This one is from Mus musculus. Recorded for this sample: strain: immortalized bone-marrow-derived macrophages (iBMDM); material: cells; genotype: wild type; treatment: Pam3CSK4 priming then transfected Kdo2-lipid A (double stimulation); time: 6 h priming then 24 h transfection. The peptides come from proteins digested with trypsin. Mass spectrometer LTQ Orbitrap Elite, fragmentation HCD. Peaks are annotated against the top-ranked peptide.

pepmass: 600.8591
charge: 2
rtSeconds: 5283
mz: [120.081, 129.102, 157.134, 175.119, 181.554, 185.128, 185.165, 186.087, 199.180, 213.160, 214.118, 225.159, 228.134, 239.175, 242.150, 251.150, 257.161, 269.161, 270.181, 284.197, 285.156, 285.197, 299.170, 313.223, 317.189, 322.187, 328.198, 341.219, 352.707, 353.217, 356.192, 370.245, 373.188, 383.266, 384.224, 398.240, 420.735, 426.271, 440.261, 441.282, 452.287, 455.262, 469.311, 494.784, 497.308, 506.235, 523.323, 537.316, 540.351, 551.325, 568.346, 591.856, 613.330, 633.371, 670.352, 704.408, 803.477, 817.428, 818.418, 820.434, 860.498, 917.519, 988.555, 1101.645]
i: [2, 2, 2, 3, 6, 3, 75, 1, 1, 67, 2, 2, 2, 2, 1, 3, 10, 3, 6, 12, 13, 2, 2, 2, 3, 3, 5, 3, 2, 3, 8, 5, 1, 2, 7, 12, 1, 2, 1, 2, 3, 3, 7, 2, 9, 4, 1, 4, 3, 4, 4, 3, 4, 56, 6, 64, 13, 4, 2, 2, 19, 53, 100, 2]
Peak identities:
| m/z | ion |
|---|---|
| 120.081 | Imm-F |
| 157.134 | internal LA-CO |
| 175.119 | y1 |
| 185.128 | internal LA |
| 185.165 | a2 |
| 186.087 | internal AGG |
| 213.160 | b2 |
| 214.118 | internal GGV |
| 228.134 | internal GVA |
| 242.150 | internal LAG |
| 284.197 | b3 |
| 285.156 | internal AGGV |
| 299.170 | internal LAGG |
| 313.223 | a4 |
| 322.187 | y2 |
| 341.219 | b4 |
| 352.707 | y6 2+ |
| 370.245 | a5 |
| 398.240 | b5 |
| 469.311 | a6 |
| 494.784 | y10 2+ |
| 497.308 | b6 |
| 540.351 | a7 |
| 551.325 | y11 2+ |
| 568.346 | b7 |
| 591.856 | prec-H2O 2+ |
| 633.371 | y5 |
| 704.408 | y6 |
| 803.477 | y7 |
| 860.498 | y8 |
| 917.519 | y9 |
| 988.555 | y10 |
| 1101.645 | y11 |
First choice: VLAGGVAPTLFR
Certainty: almost certain, 99%
Close rivals: n/a
Mods: none; Matched intensity: 84%; Bonds covered: 9 of 11; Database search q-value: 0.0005; From protein: Fermitin family homolog 3 (Fermt3, Q8K1B8); Protein's organism: Mus musculus; Termini: one end was not made by the enzyme